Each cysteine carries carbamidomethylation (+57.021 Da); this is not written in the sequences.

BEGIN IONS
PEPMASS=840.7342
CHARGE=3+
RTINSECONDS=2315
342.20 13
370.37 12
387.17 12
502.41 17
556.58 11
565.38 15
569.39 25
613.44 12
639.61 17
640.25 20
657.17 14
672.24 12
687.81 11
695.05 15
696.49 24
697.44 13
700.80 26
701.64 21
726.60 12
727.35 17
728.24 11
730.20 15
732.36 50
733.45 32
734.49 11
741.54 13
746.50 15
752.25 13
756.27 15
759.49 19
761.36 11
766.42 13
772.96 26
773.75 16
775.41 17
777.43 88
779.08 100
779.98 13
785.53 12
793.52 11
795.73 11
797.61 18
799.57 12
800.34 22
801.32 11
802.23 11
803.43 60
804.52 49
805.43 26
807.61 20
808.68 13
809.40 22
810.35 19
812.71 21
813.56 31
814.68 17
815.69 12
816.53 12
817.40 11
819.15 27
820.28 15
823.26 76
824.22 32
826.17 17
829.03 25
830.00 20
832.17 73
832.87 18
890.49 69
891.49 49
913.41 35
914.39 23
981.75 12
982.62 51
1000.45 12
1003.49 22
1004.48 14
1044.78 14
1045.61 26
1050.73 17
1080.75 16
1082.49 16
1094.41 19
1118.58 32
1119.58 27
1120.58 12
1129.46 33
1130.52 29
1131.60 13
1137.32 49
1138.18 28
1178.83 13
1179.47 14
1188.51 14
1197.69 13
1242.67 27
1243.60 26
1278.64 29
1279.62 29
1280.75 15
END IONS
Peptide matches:
  ADFSHNQISEICDLSAYHALTK: 99%
PTMs: only the fixed ones
Calculated mass: 2519.1751 Da
Share of listed intensity explained: 36%
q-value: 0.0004
Order not fixed by the main ion series: A1-D2, F3-S4, H5-N6, H18-A19, T21-K22
Peak identities: [(565.38, "b10²⁺"), (569.39, "y5"), (672.24, "b6"), (696.49, "y12²⁺"), (732.36, "y6"), (759.49, "b13²⁺"), (779.08, "y20³⁺"), (800.34, "b7"), (801.32, "b7+i"), (803.43, "y7"), (890.49, "y8"), (891.49, "y8+i"), (913.41, "b8"), (914.39, "b8+i"), (1000.45, "b9"), (1003.49, "y9"), (1004.48, "y9+i"), (1050.73, "y18²⁺"), (1080.75, "b19²⁺"), (1118.58, "y10"), (1119.58, "y10+i"), (1129.46, "b10"), (1130.52, "b10+i"), (1137.32, "b20²⁺"), (1278.64, "y11"), (1279.62, "y11+i")]

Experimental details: Recorded for this sample: run type: standard; material: synthetic tryptic peptide pool. Note that the data were acquired on Orbitrap Fusion ETD with CID fragmentation. Fragments were measured at unit resolution, so match them within 0.5 m/z. Source: synthetic peptides.